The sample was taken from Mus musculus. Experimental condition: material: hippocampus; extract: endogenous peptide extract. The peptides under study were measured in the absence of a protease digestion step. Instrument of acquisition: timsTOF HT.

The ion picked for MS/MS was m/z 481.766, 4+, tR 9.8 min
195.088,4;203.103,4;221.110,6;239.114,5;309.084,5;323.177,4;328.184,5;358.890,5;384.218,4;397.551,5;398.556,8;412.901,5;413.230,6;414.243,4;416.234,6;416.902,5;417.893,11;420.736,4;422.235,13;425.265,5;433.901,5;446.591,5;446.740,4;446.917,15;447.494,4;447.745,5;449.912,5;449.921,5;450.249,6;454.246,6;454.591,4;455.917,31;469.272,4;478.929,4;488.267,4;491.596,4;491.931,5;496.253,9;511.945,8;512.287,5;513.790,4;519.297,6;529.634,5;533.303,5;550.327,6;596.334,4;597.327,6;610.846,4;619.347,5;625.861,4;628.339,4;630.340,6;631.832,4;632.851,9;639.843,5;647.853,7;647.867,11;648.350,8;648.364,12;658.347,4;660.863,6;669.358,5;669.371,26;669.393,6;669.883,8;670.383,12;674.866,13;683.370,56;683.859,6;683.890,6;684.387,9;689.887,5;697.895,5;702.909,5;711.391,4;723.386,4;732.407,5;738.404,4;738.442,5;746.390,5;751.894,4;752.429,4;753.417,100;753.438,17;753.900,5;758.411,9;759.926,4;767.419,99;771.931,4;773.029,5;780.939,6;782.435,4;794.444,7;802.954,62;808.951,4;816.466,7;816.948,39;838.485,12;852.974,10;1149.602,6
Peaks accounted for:
- 221.110: y(2) +TT
- 630.340: y(7)
- 758.411: y(8) +Q
- 422.235: y(16)^4+
- 239.114: b(2) +TH
- 533.303: b(9)^2+
- 647.853: b(11)^2+ +TQ
- 683.370: b(12)^2+ +A
- 455.917: b(12)^3+
- 488.267: b(13)^3+ +P
- 767.419: b(14)^2+ +A
- 511.945: b(14)^3+
- 816.948: b(15)^2+ +V
- 203.103: y(2)-18
- 446.740: b(8)-17^2+
- 1149.602: b(10)-17
- 674.866: b(12)-17^2+
- 723.386: b(13)-17^2+
- 648.350: b(11)^2+ 13C
Call: THTRVSVQRTQAPAVATT - 99%
PTMs: none | Elemental formula: C80H138N28O27 | Intensity explained: 34% | Cleavages seen: 9 of 17 | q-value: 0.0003 | Source protein: Small ribosomal subunit protein uS5 (Rps2, P25444) | Residues: 276-293 | Observed mass: 1923.035 Da | Residues whose order the peaks leave open: T1-H2, T3-R9